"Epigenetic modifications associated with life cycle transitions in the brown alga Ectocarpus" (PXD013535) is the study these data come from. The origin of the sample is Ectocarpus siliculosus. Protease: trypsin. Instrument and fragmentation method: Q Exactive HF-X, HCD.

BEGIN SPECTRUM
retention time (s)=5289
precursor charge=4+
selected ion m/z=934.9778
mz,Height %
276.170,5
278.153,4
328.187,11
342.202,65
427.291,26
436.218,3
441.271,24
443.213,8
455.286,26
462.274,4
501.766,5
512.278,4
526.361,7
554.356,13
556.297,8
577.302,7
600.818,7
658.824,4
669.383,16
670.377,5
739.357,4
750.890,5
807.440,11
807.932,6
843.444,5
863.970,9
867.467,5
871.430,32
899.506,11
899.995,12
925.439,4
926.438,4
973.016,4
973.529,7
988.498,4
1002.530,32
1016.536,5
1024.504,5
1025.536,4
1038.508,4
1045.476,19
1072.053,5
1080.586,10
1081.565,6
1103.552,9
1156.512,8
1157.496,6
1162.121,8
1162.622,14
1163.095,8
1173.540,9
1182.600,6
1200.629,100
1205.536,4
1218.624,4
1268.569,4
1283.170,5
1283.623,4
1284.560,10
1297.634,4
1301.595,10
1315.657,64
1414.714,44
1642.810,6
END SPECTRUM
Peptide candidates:
* FKDLGEEHFKGLVLIAFSQYLQQC(+71.04)PFDEHVK: 90%
Modifications: propionamide on C24
Formula: C174H258N42O48S
Mass error: +1.6 ppm
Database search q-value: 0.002
Protein match: Albumin (ALB, P02769)
Species: Bos taurus
Fragment ions:
512.28,y4
871.43,y7 +PFD
436.22,y7^2+
1045.48,y8 +C(+71.04)
1173.54,y9 +Q
1301.60,y10 +Q
276.17,b2 +FK
750.89,b13^2+
807.44,b14^2+ +L
863.97,b15^2+ +I
899.51,b16^2+ +A
973.02,b17^2+ +F
1016.54,b18^2+ +S
1080.59,b19^2+ +Q
1162.12,b20^2+ +Y
988.50,b25^3+
1156.51,y9-NH3
1284.56,y10-NH3
1072.05,b19-NH3^2+
1162.62,b20^2+ iso1